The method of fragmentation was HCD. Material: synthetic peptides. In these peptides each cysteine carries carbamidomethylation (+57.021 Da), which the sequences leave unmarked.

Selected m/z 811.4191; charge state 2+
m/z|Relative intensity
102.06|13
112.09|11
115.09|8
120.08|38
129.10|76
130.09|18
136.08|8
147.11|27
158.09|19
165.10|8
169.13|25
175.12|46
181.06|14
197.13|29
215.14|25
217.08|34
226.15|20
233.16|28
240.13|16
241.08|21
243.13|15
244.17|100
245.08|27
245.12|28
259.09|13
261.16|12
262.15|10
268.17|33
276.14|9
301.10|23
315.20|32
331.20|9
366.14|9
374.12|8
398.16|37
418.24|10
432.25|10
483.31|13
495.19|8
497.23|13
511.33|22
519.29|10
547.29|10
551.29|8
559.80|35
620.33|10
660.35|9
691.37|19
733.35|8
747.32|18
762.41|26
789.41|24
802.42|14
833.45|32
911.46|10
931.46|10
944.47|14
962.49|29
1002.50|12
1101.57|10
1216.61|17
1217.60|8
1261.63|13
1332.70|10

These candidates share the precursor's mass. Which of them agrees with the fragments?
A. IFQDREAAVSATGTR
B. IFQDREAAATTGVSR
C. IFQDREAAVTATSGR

It is B, IFQDREAAATTGVSR.

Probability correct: 99%
Fragment assignments: 102.06 = Imm-E; 112.09 = Imm-R-NH3; 120.08 = Imm-F; 158.09 = y1-NH3; 175.12 = y1; 233.16 = a2; 245.12 = y2-NH3; 261.16 = b2; 262.15 = y2; 418.24 = y4; 519.29 = y5; 551.29 = y11-NH3++; 559.80 = y11++; 620.33 = y6; 660.35 = b5; 691.37 = y7; 762.41 = y8; 802.42 = parent-H2O++; 833.45 = y9; 931.46 = b8; 944.47 = y10-H2O; 962.49 = y10; 1002.50 = b9; 1101.57 = y11-NH3; 1216.61 = y12-NH3; 1261.63 = b12